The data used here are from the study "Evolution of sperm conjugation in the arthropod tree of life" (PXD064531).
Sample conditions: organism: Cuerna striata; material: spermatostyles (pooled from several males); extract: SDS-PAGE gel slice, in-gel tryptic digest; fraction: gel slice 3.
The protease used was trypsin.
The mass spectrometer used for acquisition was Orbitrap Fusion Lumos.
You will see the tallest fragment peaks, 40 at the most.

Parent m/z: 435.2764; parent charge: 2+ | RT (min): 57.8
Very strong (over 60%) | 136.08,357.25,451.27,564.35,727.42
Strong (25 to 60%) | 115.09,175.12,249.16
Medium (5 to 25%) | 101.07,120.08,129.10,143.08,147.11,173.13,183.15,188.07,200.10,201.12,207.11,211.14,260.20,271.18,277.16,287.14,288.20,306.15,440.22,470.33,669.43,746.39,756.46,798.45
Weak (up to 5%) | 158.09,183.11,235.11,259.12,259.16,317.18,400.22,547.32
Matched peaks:
357.25: y3
756.46: y7
669.43: y6
147.11: y1
173.13: a2
470.33: y4
129.10: y1-H2O
201.12: b2
101.07: immonium Q
260.20: y2
400.22: b4
183.11: b2-H2O
Assignment: LSAQIPLK [almost certain, 99%]
Theoretical neutral mass: 868.5382 Da
Error: +0.1 ppm
Share of listed intensity explained: 20%
Bond coverage: 6 of 7
Observed mass: 868.538 Da
Order not shown by the fragments: A3-Q4
Likely co-fragmented peptide: AAYIYIR, 2+, precursor 435.25. Ions: b2 143.08, y1 175.12, y2 288.20, b3 306.15, y3 451.27, y4 564.35, y5 727.42, y6 798.45